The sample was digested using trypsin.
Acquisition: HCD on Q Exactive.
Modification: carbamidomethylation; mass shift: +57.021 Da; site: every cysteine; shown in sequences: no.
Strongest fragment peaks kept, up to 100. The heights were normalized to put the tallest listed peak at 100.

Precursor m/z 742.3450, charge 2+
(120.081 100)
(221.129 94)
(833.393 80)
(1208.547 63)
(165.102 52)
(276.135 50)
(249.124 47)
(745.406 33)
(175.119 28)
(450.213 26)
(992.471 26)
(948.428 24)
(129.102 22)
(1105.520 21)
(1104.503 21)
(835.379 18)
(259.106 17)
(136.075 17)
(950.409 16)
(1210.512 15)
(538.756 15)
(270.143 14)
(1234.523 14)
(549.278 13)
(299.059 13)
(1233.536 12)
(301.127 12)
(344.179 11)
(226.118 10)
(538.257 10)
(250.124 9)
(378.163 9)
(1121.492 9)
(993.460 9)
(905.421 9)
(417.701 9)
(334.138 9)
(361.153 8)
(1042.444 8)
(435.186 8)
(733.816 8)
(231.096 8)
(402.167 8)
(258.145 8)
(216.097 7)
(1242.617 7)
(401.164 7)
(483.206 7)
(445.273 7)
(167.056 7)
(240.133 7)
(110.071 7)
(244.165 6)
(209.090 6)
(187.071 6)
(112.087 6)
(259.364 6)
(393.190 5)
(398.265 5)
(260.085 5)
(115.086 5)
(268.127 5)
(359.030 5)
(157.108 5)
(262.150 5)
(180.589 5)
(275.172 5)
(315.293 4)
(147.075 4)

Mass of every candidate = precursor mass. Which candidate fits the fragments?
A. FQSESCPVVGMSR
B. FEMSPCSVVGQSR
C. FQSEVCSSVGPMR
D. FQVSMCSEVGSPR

FQSESCPVVGMSR, listed as A.

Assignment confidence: 0.99
Annotated peaks: 120.081 Imm-F, 1208.547 y11, 276.135 b2, 745.406 y7, 175.119 y1, 450.213 y4, 992.471 y9, 1104.503 y10-17, 259.106 b2-17, 549.278 y5, 1121.492 y10, 905.421 y8, 733.816 precursor-17(2+), 112.087 Imm-R-17, 393.190 y3, 157.108 y1-18, 262.150 y2